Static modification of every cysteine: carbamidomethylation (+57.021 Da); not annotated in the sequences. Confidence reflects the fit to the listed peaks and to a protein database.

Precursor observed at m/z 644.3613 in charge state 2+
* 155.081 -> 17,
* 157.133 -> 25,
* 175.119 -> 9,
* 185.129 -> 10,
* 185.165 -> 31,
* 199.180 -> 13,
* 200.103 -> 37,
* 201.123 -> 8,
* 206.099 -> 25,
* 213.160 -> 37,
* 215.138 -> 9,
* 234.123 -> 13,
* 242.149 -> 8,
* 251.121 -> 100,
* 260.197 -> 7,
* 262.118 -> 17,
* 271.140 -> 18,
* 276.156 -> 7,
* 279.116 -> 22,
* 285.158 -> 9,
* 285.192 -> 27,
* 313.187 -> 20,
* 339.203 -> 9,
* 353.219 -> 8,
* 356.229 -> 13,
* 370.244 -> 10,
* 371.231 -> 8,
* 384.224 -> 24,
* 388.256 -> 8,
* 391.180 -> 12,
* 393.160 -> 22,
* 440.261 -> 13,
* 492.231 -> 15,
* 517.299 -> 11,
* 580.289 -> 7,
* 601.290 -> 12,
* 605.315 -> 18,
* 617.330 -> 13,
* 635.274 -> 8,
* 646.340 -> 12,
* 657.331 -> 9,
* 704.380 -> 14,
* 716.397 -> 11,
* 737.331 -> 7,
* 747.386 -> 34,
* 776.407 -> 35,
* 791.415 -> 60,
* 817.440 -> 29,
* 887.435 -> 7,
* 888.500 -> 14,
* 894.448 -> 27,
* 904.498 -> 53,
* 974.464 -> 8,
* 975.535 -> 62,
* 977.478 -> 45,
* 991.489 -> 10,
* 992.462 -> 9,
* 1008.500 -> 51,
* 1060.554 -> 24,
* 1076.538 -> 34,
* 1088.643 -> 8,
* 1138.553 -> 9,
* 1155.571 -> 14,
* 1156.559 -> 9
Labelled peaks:
276.16 y2 +EK
391.18 y3 +D
492.23 y4 +T
605.32 y5 +L
704.38 y6 +V
791.42 y7 +S
904.50 y8 +I
975.54 y9 +A
200.10 b3 +AGA
313.19 b4 +I
384.22 b5 +A
285.19 a4
356.23 a5
242.15 int GAI
371.23 int AISV
Peptide matches:
1) AGAIAISVLTDEK: secure
Elemental formula: C56H98N14O20
Share of listed intensity explained: 30%
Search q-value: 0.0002
From protein: Indole-3-glycerol phosphate synthase (trpC, O67657)
Organism: Aquifex aeolicus
Precursor neutral mass: 1286.708 Da
Apparently also in the isolation window: MFNFTEEQIK/2 at m/z 643.81, with y2 260.20, b2 279.12, y3 388.26, b3 393.16, y4 517.30, y5 646.34, y6 747.39, y8 1008.50, y9 1155.57

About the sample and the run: Taxonomy: Aquifex aeolicus. Sample details: strain: VF5; material: cells; medium: SME mineral medium with H2/CO2 and thiosulfate; time: late exponential phase; extract: soluble fraction. The peptides come from proteins digested with trypsin. Acquisition: HCD on Q Exactive.